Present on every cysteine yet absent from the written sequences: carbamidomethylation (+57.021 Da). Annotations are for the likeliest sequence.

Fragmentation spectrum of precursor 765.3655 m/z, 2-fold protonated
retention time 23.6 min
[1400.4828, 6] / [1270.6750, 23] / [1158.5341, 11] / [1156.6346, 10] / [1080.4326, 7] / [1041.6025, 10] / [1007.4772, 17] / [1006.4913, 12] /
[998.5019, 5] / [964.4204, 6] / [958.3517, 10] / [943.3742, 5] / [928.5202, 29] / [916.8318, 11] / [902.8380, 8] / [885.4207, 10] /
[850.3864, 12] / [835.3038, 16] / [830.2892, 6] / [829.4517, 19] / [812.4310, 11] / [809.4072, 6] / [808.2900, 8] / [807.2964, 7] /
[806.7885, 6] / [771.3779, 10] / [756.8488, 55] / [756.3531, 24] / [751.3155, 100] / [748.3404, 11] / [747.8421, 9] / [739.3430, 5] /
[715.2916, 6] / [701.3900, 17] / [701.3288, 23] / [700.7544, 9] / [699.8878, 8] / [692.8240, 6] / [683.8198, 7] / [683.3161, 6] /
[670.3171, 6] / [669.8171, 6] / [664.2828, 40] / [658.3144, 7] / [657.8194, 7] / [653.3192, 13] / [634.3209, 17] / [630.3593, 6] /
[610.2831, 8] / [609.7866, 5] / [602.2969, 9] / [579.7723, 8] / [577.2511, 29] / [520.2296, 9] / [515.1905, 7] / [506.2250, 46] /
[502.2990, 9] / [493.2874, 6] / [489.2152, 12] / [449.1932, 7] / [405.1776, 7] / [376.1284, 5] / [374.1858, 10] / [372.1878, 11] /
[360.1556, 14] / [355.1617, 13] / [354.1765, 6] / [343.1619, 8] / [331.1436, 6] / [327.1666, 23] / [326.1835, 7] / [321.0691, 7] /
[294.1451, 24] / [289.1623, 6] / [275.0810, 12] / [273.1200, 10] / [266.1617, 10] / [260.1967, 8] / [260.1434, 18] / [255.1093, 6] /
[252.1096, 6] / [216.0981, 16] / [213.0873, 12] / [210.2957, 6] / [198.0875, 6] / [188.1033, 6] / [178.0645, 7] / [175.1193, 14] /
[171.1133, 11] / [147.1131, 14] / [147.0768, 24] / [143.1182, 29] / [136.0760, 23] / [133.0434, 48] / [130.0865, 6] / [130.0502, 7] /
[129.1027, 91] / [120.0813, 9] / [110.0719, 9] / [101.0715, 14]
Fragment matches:
- y1, 147.0768
- y2, 294.1451
- y4, 506.2250
- y5, 634.3209
- y6, 771.3779
- y7, 885.4207
- y8, 998.5019
- y9, 1158.5341
- y9^2, 579.7723
- y11^2, 657.8194
- y12^2, 701.3288
- b2, 216.0981
- b3, 273.1200
- b4, 372.1878
- y1-NH3, 130.0502
- y12-NH3^2, 692.8240
- b2-H2O, 198.0875
- b3-H2O, 255.1093
- b4-H2O, 354.1765
- b4-NH3, 355.1617
- b5-NH3, 515.1905
- b9-H2O, 1006.4913
- b9-NH3, 1007.4772
- b11-H2O^2, 609.7866
- b11-NH3^2, 610.2831
- b12-H2O^2, 683.3161
- b12-NH3^2, 683.8198
- a1, 101.0715
- a2, 188.1033
- prec-H2O^2, 756.3531
- prec-NH3^2, 756.8488
- int(PDF), 360.1556
- int(LNHK), 493.2874
- H immonium, 110.0719
- F immonium, 120.0813
- C(cam) immonium, 133.0434
Top candidate: QSGVCLNHKPDFQ
Estimated confidence: 0.99
Chemical formula: C65H100N20O21S; Share of listed intensity explained: 37%; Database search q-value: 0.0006; Protein match: Adenosine kinase (LOC116298541, A0A6P8IBL1); Measured neutral mass: 1528.716 Da

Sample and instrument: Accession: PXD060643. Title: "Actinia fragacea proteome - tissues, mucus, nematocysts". Source species: Actinia fragacea. Sample details: extract: SDT buffer protein extract, trypsin digest. The digestion used trypsin. Setup: Q Exactive HF, HCD.